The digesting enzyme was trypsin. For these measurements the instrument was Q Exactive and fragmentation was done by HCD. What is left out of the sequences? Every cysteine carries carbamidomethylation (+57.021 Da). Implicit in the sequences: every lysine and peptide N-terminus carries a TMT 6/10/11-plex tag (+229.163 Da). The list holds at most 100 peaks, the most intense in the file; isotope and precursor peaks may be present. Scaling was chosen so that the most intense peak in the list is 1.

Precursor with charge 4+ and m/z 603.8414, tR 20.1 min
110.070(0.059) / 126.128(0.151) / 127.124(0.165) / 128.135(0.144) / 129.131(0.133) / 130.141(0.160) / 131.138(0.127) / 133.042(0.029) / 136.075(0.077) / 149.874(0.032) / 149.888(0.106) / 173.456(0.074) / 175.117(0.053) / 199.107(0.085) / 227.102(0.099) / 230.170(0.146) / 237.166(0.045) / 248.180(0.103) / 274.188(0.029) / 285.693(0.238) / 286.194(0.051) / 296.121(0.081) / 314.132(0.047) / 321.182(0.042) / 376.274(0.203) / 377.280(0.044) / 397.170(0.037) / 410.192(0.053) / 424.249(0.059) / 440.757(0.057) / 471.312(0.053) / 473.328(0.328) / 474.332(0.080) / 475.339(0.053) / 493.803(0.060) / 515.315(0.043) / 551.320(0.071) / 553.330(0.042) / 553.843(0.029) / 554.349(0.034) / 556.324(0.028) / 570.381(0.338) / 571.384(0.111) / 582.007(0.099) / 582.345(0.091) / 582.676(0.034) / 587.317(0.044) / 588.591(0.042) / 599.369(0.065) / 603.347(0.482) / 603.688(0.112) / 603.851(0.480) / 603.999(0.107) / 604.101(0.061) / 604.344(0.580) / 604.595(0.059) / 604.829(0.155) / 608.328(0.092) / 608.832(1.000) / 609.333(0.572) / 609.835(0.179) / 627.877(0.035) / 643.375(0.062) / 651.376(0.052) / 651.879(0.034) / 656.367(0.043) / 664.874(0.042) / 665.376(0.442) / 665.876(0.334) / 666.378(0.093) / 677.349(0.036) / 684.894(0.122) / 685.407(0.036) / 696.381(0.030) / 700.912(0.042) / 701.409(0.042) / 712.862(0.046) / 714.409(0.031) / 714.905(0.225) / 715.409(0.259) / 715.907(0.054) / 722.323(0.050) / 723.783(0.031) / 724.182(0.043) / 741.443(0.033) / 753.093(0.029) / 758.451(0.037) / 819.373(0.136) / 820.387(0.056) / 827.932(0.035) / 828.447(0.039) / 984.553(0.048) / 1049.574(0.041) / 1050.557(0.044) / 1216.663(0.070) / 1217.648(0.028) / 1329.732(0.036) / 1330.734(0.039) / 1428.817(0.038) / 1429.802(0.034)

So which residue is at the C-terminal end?
K = lysine.

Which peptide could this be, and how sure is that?
  KVANDDDIVPESTPPK - 0.90

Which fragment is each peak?
tag reporter at 126.128 | tag reporter at 127.124 | tag reporter at 128.135 | tag reporter at 129.131 | tag reporter at 130.141 | tag reporter at 131.138 | int TP at 199.107 | int PE at 227.102 | cleaved tag at 230.170 | y2++ at 237.166 | y3++ at 285.693 | y3++ M+1 at 286.194 | int PES-H2O at 296.121 | int PES at 314.132 | y1 at 376.274 | y1 M+1 at 377.280 | y2 at 473.328 | y2 M+1 at 474.332 | y2 M+2 at 475.339 | b5++ at 493.803 | b6++ at 551.320 | y3 at 570.381 | y3 M+1 at 571.384 | b7++ at 608.832 | b7++ M+1 at 609.333 | b7++ M+2 at 609.835 | y10++ at 656.367 | b8++ at 665.376 | b8++ M+1 at 665.876 | b8++ M+2 at 666.378 | b9++ at 714.905 | b9++ M+1 at 715.409 | b9++ M+2 at 715.907 | y5-NH3 at 741.443 | y5 at 758.451 | y7 at 984.553 | b7 at 1216.663 | b8 at 1329.732 | b8 M+1 at 1330.734 | b9 at 1428.817